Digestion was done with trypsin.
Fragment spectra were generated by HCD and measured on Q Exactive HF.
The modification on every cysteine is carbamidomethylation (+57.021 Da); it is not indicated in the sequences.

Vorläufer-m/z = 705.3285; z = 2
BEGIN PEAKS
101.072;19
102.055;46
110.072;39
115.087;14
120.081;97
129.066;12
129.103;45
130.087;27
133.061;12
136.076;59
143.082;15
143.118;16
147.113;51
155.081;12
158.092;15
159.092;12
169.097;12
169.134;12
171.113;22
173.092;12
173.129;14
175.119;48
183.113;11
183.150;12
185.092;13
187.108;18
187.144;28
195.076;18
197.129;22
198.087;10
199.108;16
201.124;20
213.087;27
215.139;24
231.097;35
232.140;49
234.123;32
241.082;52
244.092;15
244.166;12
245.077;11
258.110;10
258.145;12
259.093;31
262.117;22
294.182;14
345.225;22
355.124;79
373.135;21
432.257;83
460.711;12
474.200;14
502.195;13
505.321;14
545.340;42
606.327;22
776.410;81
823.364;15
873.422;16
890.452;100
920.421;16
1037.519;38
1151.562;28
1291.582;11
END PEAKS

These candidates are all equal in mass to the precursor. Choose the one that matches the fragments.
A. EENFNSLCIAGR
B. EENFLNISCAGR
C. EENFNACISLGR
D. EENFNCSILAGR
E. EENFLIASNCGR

C fits best.

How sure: 99%
Annotated peaks:
102.055: a1
120.081: immonium F
143.118: internal LG-CO
158.092: y1-NH3
171.113: internal LG
173.129: internal IS-CO
175.119: y1
183.113: internal IS-H2O
201.124: internal IS
231.097: a2
232.140: y2
234.123: internal NF-CO
241.082: b2-H2O
244.092: internal EN
258.145: internal SLG
259.093: b2
262.117: internal NF
345.225: y3
355.124: b3-H2O
373.135: b3
432.257: y4
502.195: b4-H2O
545.340: y5
776.410: y7
873.422: y8-NH3
890.452: y8
1037.519: y9
1151.562: y10